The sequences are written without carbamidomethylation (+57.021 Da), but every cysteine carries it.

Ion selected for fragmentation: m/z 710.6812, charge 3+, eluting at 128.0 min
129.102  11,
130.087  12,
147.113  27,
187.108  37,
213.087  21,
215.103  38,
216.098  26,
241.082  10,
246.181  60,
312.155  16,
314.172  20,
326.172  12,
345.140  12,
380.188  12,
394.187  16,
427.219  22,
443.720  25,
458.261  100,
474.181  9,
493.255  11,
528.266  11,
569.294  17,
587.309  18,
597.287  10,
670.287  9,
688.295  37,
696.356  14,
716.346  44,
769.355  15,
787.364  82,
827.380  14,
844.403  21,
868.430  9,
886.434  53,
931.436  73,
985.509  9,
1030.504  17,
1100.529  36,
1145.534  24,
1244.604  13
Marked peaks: y1-H2O 129.102; y1-NH3 130.087; y1 147.113; VS internal 187.108; PD internal 213.087; VD internal 215.103; SQ internal 216.098; y2 246.181; PDV internal 312.155; VVD internal 314.172; PEV internal 326.172; SQE internal 345.140; b4 427.219; y4 458.261; SQEE internal 474.181; b5 528.266; y5-H2O 569.294; y5 587.309; b6-H2O 670.287; b6 688.295; y6 716.346; b7-H2O 769.355; b7 787.364; y7-NH3 827.380; y7 844.403; b8-H2O 868.430; b8 886.434; y8 931.436; b9 985.509; y9 1030.504; b10 1100.529; y10 1145.534; y11 1244.604
Best candidate: TPEVTCVVVDVSQEEPDVK
Match confidence: 0.95
Could also be: -
Molecular formula: C90H148N22O35S
Calculated mass: 2129.0198 Da
Precursor error: +0.9 ppm
Cleavages seen: 14 of 18
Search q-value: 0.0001
Precursor neutral mass: 2129.022 Da
Residues whose order the peaks leave open: T1-V4, P16-D17

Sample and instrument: Taxon: Macaca mulatta. Peptides were generated by digestion with trypsin. Instrument: Q Exactive (fragmentation by HCD).